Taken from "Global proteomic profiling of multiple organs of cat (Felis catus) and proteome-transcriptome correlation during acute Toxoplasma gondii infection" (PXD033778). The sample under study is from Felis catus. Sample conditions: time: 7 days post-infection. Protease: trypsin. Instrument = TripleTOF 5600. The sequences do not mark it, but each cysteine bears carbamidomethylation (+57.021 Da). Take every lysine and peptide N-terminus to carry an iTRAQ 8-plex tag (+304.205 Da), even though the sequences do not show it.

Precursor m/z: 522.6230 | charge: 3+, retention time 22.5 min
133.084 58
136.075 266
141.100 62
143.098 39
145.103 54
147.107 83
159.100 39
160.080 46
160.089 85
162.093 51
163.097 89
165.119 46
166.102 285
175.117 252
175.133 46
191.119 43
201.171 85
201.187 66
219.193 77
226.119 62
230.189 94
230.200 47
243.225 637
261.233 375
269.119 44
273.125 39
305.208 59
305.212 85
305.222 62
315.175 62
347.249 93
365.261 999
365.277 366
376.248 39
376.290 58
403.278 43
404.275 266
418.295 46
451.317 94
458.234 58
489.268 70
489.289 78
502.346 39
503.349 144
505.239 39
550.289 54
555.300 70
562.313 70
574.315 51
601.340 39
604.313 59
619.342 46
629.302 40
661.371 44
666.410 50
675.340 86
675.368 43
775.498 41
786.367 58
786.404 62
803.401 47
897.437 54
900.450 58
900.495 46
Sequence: VVYPQADSNLR
P(correct): 0.99
Competing matches: n/a
Modifications: only the fixed ones; Calculated monoisotopic mass: 1564.8516 Da; From protein: Nucleoporin Nup133/Nup155-like C-terminal domain-containing protein (NUP133, A0ABI7XXY0); Protein positions: 787-797; Taxon: Felis catus
Fragment ions: [(175.117, "y1 +R"), (604.313, "y5"), (675.340, "y6 +A"), (803.401, "y7 +Q"), (900.450, "y8 +P"), (404.275, "b1 +V"), (503.349, "b2 +V"), (666.410, "b3 +Y"), (786.367, "y7-NH3"), (376.290, "a1"), (136.075, "imm Y"), (305.212, "intact tag")]